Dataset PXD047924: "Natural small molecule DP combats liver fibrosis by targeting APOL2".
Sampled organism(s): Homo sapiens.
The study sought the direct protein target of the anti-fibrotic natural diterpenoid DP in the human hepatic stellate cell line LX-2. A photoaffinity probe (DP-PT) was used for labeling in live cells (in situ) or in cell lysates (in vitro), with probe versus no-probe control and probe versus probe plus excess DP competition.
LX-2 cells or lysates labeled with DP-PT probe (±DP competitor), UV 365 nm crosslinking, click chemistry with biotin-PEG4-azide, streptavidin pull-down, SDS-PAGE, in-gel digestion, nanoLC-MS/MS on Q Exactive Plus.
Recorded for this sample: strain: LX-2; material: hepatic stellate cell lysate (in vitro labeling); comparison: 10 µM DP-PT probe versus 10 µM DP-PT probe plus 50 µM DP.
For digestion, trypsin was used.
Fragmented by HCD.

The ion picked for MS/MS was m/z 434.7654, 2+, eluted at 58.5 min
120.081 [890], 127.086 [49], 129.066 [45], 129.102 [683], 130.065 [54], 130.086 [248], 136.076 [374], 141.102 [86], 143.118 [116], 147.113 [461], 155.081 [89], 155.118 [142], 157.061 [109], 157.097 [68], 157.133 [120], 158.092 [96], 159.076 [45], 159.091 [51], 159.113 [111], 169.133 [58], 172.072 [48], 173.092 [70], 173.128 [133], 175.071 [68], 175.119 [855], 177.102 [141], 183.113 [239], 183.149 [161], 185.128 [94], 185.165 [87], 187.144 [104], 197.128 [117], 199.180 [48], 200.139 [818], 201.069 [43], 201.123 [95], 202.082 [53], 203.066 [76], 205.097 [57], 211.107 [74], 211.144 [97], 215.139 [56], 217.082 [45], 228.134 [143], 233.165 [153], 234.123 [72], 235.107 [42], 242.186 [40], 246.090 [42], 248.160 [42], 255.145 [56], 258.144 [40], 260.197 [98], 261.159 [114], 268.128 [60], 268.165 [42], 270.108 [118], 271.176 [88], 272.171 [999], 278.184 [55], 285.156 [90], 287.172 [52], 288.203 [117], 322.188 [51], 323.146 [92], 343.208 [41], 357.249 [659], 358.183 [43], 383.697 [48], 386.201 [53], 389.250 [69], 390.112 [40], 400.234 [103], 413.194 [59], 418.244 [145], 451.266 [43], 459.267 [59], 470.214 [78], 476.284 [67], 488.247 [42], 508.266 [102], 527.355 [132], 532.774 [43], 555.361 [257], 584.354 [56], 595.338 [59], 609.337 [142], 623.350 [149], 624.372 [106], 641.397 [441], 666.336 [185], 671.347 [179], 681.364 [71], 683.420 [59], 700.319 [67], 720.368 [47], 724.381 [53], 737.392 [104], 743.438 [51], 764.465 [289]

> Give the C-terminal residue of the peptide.
Lysine, K.

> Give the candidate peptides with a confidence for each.
NLNGLPIK
Confidence in the match: firm

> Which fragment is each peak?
{"200.139": "a2", "129.102": "y1-H2O", "357.249": "y3", "147.113": "y1", "641.397": "y6", "130.086": "y1-NH3", "228.134": "b2", "609.337": "b6", "527.355": "y5", "624.372": "y6-NH3", "260.197": "y2", "285.156": "internal LNG", "211.107": "b2-NH3", "268.165": "internal GLP", "242.186": "y2-H2O"}

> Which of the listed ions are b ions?
b2 and b6.

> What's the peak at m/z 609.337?
m/z 609.337 = b6; the first 6 residues (NLNGLP), charge 1+.

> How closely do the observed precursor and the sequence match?
A theoretical m/z of 434.7662 puts the error at -1.8 ppm.